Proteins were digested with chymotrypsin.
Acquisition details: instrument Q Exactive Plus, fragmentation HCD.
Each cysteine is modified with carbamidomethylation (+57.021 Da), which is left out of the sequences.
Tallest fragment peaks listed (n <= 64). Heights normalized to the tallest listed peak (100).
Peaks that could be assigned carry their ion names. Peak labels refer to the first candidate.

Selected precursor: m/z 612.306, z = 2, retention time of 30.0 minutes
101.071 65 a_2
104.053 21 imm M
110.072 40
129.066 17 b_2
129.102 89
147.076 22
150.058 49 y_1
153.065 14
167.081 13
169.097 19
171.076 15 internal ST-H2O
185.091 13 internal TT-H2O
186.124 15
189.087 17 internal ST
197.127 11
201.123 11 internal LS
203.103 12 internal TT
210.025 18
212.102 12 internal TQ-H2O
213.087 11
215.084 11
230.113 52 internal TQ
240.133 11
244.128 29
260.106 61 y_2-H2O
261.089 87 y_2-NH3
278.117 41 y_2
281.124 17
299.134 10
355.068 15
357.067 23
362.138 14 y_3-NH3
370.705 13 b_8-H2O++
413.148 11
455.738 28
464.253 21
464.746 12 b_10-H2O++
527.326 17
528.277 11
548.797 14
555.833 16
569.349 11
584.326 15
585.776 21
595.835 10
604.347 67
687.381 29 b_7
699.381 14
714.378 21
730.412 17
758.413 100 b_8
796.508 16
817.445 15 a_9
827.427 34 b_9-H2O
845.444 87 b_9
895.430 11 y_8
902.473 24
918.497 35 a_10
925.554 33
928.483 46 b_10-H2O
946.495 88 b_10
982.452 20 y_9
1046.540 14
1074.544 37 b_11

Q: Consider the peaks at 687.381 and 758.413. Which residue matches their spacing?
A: The difference is 71.032, which corresponds to alanine (A), residue mass 71.037.

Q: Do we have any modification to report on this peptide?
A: No, none to report.

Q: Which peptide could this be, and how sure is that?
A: GALSRTTASTQM
Certainty: near certain, 99%
Other candidates: none found

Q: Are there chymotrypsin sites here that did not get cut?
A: Cleavage was missed after L3, for a total of 1.

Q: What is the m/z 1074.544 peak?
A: Peak at m/z 1074.544, assigned b_11: the first 11 residues (GALSRTTASTQ), charge 1+.